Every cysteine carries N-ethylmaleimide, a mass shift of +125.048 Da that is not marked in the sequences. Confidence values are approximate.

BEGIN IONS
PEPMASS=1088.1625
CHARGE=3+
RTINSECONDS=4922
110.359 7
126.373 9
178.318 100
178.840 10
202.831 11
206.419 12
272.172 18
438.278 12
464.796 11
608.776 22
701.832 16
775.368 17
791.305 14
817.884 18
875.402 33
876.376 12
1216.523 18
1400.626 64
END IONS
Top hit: DPHDSSRPLYYAFAELPSPQDYPDYYR - 60%
Observed mass: 3261.466 Da
Explained peaks:
608.776 y9 2+
701.832 b12 2+
775.368 b13 2+
875.402 b15 2+
1216.523 y9
1400.626 y11

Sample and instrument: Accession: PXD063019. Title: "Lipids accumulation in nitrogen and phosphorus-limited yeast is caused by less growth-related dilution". Species listed for the study: Yarrowia lipolytica and Rhodotorula toruloides. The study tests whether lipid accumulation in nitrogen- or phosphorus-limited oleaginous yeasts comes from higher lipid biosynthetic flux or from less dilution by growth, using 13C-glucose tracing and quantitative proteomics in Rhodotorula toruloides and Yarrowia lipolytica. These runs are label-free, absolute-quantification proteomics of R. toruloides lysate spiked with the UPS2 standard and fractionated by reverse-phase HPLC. Sample details: strain: IFO0880; material: cells; method: label-free data-dependent acquisition, Orbitrap Fusion Lumos. The proteins were cleaved with trypsin. The technique used to fragment the peptides was HCD.